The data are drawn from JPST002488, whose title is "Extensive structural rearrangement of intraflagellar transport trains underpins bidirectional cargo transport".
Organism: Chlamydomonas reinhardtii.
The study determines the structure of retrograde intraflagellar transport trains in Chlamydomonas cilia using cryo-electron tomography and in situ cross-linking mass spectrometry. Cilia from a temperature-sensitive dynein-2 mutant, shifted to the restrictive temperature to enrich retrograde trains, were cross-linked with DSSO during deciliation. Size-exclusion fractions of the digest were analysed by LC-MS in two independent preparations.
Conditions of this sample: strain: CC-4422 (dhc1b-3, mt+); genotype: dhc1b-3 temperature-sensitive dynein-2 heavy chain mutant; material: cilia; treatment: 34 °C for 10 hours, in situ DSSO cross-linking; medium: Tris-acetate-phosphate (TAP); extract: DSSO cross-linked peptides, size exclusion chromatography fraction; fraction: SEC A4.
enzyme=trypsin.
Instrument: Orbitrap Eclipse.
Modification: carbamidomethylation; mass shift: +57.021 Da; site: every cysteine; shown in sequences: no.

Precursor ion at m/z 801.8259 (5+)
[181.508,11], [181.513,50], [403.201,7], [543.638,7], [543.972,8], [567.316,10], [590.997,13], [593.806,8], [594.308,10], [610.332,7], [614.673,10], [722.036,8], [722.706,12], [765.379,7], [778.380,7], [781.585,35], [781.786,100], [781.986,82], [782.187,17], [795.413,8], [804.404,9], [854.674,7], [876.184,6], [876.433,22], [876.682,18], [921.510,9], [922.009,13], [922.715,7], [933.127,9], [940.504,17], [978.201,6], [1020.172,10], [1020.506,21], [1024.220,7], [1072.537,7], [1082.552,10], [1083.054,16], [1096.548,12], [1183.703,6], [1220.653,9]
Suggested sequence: ARGSVGQLELRPHLNAAAPSASGLPRPDLHLDFSAMPR
P(correct): 0.60
Next best: another sequence or form, 0.40
Precursor neutral mass: 4004.093 Da
Fragment assignments: 593.806 y10++ | 1082.552 y20++ | 722.036 y20+++ | 543.638 b15+++ | 567.316 b16+++ | 590.997 b17+++ | 921.510 b18++ | 614.673 b18+++ | 940.504 b28+++ | 978.201 b29+++ | 543.972 b15+++ isotope | 594.308 y10++ isotope | 922.009 b18++ isotope | 1083.054 y20++ isotope